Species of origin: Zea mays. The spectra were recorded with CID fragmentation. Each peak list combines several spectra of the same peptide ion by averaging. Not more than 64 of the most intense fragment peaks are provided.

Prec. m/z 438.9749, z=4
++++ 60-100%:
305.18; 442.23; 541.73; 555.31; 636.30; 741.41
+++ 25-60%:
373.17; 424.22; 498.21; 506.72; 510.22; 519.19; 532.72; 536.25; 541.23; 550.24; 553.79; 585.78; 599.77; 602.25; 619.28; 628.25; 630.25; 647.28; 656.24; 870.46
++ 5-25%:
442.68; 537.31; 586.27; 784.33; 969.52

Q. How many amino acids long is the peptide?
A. Residue count: 15.

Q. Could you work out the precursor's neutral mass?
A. Take the m/z, subtract 1.00728, multiply what remains by 4, and you get 1751.870 Da.

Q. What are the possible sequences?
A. KEDHHHVESVLHSAK
Match confidence: 99%

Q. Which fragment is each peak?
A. 305.18: y3, 373.17: b3, 424.22: y4-H2O, 442.23: y4, 498.21: b8-NH3++, 506.72: b8++, 510.22: b4, 519.19: internal-EDHH, 536.25: b14+++, 537.31: y5-H2O, 541.23: b9-H2O++, 541.73: b9-NH3++, 550.24: b9++, 553.79: y10++, 555.31: y5, 599.77: b10++, 619.28: a5, 630.25: b5-NH3, 647.28: b5, 741.41: y7, 784.33: b6, 870.46: y8, 969.52: y9

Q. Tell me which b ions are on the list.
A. b3, b4, b5, b6, b8, b9, b10 and b14.

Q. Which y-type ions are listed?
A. y3, y4, y5, y7, y8, y9 and y10.

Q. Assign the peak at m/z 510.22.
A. Peak at m/z 510.22, assigned b4: the first 4 residues (KEDH), charge 1+.